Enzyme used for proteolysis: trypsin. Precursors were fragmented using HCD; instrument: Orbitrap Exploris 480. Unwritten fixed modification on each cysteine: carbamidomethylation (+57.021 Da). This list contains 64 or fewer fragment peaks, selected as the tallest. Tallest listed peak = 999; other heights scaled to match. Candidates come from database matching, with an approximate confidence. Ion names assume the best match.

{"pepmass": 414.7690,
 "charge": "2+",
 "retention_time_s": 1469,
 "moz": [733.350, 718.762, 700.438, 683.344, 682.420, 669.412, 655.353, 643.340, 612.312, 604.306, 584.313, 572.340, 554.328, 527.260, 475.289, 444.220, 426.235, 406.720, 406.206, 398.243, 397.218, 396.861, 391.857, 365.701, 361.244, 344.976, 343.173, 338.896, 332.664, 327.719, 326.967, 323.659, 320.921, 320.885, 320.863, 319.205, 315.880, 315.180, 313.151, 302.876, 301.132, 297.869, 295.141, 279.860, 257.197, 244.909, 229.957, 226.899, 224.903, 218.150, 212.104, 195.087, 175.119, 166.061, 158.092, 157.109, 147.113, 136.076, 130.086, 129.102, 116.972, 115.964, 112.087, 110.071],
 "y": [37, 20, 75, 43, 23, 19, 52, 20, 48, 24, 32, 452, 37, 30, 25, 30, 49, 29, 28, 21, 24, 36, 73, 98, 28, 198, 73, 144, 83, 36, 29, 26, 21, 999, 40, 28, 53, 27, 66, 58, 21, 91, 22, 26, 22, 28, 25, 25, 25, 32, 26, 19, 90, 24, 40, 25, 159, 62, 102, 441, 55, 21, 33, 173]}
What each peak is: y1 +K at 147.113 | y3 +TL at 361.244 | y4 +N at 475.289 | y5 +P at 572.340 | y6 +K at 700.438 | b2 +KK at 257.197 | b6 at 682.420 | y1-H2O at 129.102 | y1-NH3 at 130.086 | y5-H2O at 554.328
Plausible peptides:
1. KKPNTLK - high
Molecular formula: C37H69N11O10
Theoretical neutral mass: 827.5229 Da
Matched intensity: 28%
Backbone bonds with an ion: 5 of 6
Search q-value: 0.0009
Residues the ladder does not order: T5-L6